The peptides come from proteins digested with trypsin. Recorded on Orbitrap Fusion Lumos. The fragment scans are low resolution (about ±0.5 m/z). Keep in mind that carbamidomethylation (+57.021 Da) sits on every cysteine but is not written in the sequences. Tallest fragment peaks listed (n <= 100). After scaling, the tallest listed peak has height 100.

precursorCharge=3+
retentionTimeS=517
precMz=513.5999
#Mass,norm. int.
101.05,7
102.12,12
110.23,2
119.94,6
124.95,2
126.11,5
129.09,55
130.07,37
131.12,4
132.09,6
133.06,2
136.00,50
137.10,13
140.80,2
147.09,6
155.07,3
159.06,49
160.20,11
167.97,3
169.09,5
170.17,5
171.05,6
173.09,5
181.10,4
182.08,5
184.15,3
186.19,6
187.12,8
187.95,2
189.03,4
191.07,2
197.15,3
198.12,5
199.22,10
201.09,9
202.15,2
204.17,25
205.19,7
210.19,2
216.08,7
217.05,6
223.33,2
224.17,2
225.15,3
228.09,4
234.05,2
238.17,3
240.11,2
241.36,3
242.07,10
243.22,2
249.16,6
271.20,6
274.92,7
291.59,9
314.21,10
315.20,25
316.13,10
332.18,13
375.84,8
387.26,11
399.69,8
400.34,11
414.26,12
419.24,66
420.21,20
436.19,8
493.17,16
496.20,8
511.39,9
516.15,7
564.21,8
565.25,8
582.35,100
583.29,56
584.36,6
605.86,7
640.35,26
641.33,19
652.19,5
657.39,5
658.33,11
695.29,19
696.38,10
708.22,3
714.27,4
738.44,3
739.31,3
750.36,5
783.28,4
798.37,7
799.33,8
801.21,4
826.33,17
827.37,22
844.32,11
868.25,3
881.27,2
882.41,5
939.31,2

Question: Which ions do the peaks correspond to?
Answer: 102.12 = a1; 129.09 = y1-H2O; 136.00 = immonium Y; 147.09 = y1; 159.06 = immonium W; 187.12 = y2-NH3; 204.17 = y2; 291.59 = y5 2+; 314.21 = y3-H2O; 315.20 = y3-NH3; 332.18 = y3; 419.24 = y4; 420.21 = y4 isotope; 564.21 = y5-H2O; 582.35 = y5; 640.35 = b6-H2O; 658.33 = b6; 695.29 = y6; 696.38 = y6 isotope; 827.37 = b7-NH3; 844.32 = b7

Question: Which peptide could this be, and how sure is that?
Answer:
1) ESLKAEWLYSQGK (confidence 99%)

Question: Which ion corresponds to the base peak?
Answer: Ion: y5. m/z: 582.35. Corresponds to the last 5 residues (YSQGK), charge 1+.